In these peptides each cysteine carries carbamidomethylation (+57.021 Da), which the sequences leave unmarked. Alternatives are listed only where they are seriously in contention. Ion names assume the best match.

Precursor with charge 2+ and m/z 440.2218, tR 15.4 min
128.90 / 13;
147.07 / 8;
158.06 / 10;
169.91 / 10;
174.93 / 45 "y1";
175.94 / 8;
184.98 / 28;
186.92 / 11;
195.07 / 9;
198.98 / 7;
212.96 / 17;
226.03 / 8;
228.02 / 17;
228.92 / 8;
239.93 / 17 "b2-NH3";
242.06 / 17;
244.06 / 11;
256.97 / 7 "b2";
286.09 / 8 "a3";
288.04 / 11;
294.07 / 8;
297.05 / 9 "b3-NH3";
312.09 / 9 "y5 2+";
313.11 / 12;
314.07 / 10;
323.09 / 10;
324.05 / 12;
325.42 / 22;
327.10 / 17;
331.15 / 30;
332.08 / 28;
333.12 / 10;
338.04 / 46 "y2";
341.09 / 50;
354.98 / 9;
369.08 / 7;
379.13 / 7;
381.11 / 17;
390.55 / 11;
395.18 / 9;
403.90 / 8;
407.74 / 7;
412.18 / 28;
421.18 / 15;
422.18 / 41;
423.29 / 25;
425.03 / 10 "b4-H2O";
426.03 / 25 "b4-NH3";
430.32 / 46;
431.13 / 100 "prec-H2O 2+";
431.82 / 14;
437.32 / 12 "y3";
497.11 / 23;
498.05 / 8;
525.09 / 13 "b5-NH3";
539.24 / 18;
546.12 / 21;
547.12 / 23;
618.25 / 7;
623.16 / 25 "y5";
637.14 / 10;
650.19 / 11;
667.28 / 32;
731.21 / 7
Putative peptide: QQGEVYR (probable)
Theoretical neutral mass: 878.4246 Da
Share of listed intensity explained: 29%
Bonds covered: 4 of 6
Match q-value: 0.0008
Source protein: DNA mismatch repair protein MutL (mutL, Q8XDN4)
Location: 400-406
Species: Escherichia coli
Neutral mass: 878.429 Da
Order not shown by the fragments: G3-E4

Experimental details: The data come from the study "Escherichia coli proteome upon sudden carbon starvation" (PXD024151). Source species: Escherichia coli. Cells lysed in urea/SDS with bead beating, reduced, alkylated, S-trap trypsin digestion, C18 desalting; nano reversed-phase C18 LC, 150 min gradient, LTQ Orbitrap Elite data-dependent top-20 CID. Sample conditions: material: cells. The protease used was trypsin. Acquisition details: instrument LTQ Orbitrap Elite, fragmentation CID. Expect fragment mass errors of up to 0.5 m/z.